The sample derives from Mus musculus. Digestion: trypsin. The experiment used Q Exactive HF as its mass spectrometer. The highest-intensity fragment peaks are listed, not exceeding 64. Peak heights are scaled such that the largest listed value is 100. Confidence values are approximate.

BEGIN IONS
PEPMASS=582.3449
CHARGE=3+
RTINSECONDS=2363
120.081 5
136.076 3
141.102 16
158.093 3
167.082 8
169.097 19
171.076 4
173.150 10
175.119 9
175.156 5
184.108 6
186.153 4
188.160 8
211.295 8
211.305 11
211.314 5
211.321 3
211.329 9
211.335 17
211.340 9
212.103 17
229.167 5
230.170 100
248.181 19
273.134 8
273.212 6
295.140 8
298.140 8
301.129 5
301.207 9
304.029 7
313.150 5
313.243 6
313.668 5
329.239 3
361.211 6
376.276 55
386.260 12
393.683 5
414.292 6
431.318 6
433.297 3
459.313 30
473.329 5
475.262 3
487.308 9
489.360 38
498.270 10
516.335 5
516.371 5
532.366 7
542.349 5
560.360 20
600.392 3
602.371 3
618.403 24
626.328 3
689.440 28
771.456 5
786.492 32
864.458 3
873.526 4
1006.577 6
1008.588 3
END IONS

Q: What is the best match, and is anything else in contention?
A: TK[+229.1629]TPNTSPAELK[+229.1629]
P(correct): 99%

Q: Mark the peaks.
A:
230.170	intact tag
295.140	internal-TPN-H2O
298.140	internal-PAE
313.150	internal-TPN
376.276	y1
431.318	a2
459.313	b2
489.360	y2
532.366	a3
542.349	b3-H2O
560.360	b3
600.392	y3-H2O
618.403	y3
689.440	y4
771.456	b5
786.492	y5
873.526	y6

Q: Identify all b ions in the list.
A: b2, b3 and b5.

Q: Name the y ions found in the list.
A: y1, y2, y3, y4, y5 and y6.